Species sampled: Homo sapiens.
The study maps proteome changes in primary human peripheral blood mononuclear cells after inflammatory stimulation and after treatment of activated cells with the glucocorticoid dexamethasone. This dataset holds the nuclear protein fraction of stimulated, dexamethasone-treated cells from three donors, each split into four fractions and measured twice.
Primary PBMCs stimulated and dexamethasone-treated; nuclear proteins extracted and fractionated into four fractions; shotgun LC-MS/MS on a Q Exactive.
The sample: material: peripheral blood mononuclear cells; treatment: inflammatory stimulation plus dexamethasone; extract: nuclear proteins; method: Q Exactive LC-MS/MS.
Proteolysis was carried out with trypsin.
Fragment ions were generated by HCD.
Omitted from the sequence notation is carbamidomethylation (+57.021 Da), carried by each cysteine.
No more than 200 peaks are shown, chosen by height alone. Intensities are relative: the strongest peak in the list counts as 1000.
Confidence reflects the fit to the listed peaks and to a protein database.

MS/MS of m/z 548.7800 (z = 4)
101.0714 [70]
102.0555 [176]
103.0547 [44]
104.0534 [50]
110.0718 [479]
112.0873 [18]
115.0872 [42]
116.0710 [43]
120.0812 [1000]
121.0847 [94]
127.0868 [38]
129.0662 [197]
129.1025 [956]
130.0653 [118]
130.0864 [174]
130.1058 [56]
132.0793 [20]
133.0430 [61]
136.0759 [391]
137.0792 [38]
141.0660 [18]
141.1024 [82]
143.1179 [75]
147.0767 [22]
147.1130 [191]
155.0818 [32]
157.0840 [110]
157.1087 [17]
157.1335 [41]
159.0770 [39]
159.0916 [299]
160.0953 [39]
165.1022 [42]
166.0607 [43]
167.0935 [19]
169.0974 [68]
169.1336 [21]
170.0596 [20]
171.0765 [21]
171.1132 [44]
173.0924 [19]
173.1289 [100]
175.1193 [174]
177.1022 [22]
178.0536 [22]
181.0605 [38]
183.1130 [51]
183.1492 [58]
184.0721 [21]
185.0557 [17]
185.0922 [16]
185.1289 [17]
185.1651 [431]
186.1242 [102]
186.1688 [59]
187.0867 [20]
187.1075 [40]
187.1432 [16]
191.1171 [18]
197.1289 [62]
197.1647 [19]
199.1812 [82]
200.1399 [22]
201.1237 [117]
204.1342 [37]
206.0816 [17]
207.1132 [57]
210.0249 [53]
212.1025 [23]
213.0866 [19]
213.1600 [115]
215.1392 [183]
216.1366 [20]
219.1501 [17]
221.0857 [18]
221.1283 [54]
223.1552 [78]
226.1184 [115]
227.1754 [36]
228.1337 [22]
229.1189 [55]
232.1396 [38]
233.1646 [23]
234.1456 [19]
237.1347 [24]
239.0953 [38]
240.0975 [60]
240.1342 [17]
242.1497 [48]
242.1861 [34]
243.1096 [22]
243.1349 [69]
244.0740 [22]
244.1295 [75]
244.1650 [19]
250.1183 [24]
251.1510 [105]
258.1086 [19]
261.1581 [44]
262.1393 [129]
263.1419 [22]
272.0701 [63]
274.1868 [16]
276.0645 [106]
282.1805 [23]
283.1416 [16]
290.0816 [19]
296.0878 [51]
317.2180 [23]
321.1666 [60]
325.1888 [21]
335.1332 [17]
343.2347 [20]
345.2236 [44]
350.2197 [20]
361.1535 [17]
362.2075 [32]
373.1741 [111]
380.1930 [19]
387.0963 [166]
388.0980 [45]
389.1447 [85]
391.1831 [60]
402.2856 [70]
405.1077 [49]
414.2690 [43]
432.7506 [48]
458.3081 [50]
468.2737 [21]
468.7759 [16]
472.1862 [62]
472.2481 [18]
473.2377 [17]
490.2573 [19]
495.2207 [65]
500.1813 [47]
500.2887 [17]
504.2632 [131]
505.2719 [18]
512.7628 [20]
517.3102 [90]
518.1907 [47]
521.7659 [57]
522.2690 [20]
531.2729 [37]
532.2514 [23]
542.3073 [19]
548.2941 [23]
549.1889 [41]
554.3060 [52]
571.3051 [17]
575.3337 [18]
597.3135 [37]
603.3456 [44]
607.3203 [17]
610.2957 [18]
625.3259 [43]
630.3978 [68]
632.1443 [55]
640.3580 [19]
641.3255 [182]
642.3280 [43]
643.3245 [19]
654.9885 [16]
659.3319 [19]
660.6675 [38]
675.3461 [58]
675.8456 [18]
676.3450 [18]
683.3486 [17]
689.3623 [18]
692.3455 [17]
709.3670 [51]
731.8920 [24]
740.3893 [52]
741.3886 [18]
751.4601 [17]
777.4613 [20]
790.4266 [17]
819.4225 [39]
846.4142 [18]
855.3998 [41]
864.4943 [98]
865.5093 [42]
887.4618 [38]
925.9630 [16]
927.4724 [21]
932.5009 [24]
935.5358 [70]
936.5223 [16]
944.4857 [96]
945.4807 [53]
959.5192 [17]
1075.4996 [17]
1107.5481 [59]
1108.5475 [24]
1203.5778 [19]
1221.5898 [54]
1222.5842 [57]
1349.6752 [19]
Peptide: VLECDIIKNYGFVHIEDK
Match confidence: 0.99
Mods: only the fixed ones
Error: -3.4 ppm
Matched intensity: 48%
Ions assigned: 120.0812 -> Imm-F, 129.1025 -> y1-H2O, 110.0718 -> Imm-H, 185.1651 -> a2, 136.0759 -> Imm-Y, 147.1130 -> y1, 641.3255 -> y5, 102.0555 -> Imm-E, 130.0864 -> y1-NH3, 387.0963 -> internal-ECD-H2O, 504.2632 -> y4, 262.1393 -> y2, 213.1600 -> b2, 373.1741 -> y3-H2O, 944.4857 -> y8, 121.0847 -> Imm-F isotope, 244.1295 -> y2-H2O, 495.2207 -> internal-HIED, 133.0430 -> Imm-C(cam), 391.1831 -> y3, 321.1666 -> y5²⁺, 186.1688 -> a2 isotope, 1107.5481 -> y9, 675.3461 -> y11²⁺, 1222.5842 -> y10 isotope, 130.1058 -> y1-H2O isotope, 1221.5898 -> y10, 945.4807 -> y8 isotope, 740.3893 -> y6, 405.1077 -> internal-ECD, 518.1907 -> internal-LECD, 388.0980 -> internal-ECD-H2O isotope, 642.3280 -> y5 isotope, 137.0792 -> Imm-Y isotope, 887.4618 -> y7, 731.8920 -> y12²⁺, 1108.5475 -> y9 isotope, 263.1419 -> y2 isotope, 187.0867 -> y3-H2O²⁺, 350.2197 -> internal-VHI, 380.1930 -> internal-HIE, 1349.6752 -> y11, 1203.5778 -> y10-H2O, 676.3450 -> y11²⁺ 2nd isotope, 675.8456 -> y11²⁺ isotope, 741.3886 -> y6 isotope, 335.1332 -> internal-NYG, 925.9630 -> y15²⁺